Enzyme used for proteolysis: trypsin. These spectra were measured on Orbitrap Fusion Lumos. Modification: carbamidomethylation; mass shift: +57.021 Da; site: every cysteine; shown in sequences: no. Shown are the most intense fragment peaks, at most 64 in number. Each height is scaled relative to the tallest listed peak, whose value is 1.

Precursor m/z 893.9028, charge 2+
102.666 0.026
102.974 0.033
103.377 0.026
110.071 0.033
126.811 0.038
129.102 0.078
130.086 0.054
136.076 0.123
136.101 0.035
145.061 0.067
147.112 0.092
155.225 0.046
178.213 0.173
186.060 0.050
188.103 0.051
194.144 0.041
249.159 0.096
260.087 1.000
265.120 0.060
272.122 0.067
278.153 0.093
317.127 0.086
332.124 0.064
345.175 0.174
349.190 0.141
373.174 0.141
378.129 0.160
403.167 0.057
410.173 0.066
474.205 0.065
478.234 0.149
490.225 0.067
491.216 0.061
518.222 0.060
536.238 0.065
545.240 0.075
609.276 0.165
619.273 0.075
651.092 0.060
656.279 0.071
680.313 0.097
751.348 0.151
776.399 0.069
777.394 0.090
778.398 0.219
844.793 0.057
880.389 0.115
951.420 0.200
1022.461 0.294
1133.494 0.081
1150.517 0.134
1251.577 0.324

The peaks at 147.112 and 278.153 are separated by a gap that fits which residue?
The gap comes to 131.041. The residue that fits is methionine (M), residue mass 131.040.

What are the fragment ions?
147.112 -> y1; 278.153 -> y2; 349.190 -> y3; 478.234 -> y4; 609.276 -> y5; 680.313 -> y6; 751.348 -> y7; 880.389 -> y8; 951.420 -> y9; 1022.461 -> y10; 1150.517 -> y11; 1251.577 -> y12; 145.061 -> b2; 260.087 -> b3; 373.174 -> b4; 536.238 -> b5; 129.102 -> y1-H2O; 130.086 -> y1-NH3; 1133.494 -> y11-NH3; 518.222 -> b5-H2O; 619.273 -> b6-H2O; 345.175 -> a4; 265.120 -> int. YT; 272.122 -> int. AAE; 403.167 -> int. EAAM; 136.076 -> imm. Y

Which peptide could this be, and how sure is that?
SGDLYTQAAEAAMEAMK (confidence 99%)

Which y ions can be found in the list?
y1, y2, y3, y4, y5, y6, y7, y8, y9, y10, y11 and y12.

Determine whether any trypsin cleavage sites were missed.
No site was missed.